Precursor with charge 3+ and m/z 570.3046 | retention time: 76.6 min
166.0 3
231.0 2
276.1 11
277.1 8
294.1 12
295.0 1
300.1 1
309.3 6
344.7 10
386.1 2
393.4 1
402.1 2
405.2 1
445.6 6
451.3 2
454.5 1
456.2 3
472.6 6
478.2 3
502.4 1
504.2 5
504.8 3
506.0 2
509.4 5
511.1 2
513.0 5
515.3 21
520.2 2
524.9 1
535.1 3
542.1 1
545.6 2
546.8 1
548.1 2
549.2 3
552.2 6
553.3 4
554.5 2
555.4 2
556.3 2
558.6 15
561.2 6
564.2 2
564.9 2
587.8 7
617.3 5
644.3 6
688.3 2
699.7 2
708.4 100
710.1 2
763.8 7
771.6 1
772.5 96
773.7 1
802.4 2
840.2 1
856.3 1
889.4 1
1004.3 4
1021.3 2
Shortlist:
1. (+304.21)-AQLADSFHLQQF	0.99
Molecular formula: C72[13C]7H118N18[15N]2O22
Bond coverage: 7 of 11
From protein: Spectrin alpha chain, non-erythrocytic 1 (SPTAN1, Q13813)
Residues: 567-578
Cleavage: one end was not made by the enzyme
Order taken from the database: A1-Q2, D5-H8
Fragment annotation: 708.4: b10++ | 772.5: b11++ | 294.1: y2+ | 276.1: y2-H2O+ | 344.7: b4++ | 587.8: b8++ | 644.3: b9++ | 504.2: b2+ | 617.3: b3+ | 166.0: y1+ | 535.1: y4+ | 511.1: y8++

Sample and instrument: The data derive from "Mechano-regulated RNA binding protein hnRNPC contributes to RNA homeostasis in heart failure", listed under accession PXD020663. The sample analysed here came from Homo sapiens. The proteins underwent trypsin digestion. Run on Orbitrap Fusion Lumos, fragmented with CID. Fragments were measured at unit resolution, so match them within 0.5 m/z.